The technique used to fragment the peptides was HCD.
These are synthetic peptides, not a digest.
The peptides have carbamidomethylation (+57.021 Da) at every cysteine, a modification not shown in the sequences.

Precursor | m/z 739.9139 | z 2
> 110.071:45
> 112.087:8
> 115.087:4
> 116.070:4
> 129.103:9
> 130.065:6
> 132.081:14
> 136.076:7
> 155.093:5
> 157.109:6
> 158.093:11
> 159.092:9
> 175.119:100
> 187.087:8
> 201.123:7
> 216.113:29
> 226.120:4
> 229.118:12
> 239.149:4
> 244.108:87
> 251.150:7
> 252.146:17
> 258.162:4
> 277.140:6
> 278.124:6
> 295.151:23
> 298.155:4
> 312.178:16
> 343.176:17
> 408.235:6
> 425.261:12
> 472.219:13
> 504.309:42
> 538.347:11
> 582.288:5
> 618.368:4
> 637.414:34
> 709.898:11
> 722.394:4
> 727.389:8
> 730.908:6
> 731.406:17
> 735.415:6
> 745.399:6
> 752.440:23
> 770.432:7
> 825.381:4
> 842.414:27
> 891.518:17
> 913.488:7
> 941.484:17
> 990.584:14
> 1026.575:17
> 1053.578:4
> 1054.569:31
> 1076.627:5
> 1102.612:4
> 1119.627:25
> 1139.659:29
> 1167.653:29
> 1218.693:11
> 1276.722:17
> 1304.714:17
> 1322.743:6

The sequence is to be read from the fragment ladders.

For the precursor at m/z 739.9139 in charge state 2+, the neutral mass is 1477.813 Da.

y fragments, read from the C-terminus, starting with one water and one proton (19.018):
y1 175.119: +156.101 = R
y2 312.178: +137.059 = H
y3 425.261: +113.083 = L/I
y4 538.347: +113.086 = L/I
y5 637.414: +99.067 = V
y6 752.440: +115.026 = D
The whole peptide (MH+) lies 726.38 above the last y ion, matching an unassigned stretch

b series | from N-terminus | start H+ (1.007):
b2 244.108: +243.101 = a mass that would fit D + Q, or E + N, or G + W
b3 343.176: +99.068 = V
b4 472.219: +129.043 = E
b6 727.389: +255.170 = a mass that would fit R + V
b7 842.414: +115.025 = D
b8 941.484: +99.070 = V
b9 1054.569: +113.085 = L/I
b10 1167.653: +113.084 = L/I
b11 1304.714: +137.061 = H
Spacing between the final b ion and MH+ minus water: 156.10 = R

Putting the steps together: {243.101}VE{255.170}DVLLHR. This is not a full sequence. Any L could be I.

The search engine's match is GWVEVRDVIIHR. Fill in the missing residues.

- GW: calculated 243.101, observed 243.101
- VR: calculated 255.170, observed 255.170
The whole peptide comes to 1477.815 Da, against 1477.813 measured.

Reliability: 0.99
Identified fragments:
imm. H	110.07
imm. R-17	112.09
y1-18	157.11
y1-17	158.09
imm. W	159.09
y1	175.12
int. VE-28	201.12
a2	216.11
int. VE	229.12
b2	244.11
int. IH	251.15
y2-17	295.15
y2	312.18
b3	343.18
y3-17	408.24
y3	425.26
b4	472.22
y8^2	504.31
y4	538.35
y10^2	618.37
y5	637.41
b6	727.39
parent-18^2	730.91
parent-17^2	731.41
y6-17	735.42
y6	752.44
b7-17	825.38
b7	842.41
y7-17	891.52
a8	913.49
b8	941.48
y8-17	990.58
a9	1026.58
b9	1054.57
y9-17	1119.63
a10	1139.66
b10	1167.65
y10-17	1218.69
a11	1276.72
b11	1304.71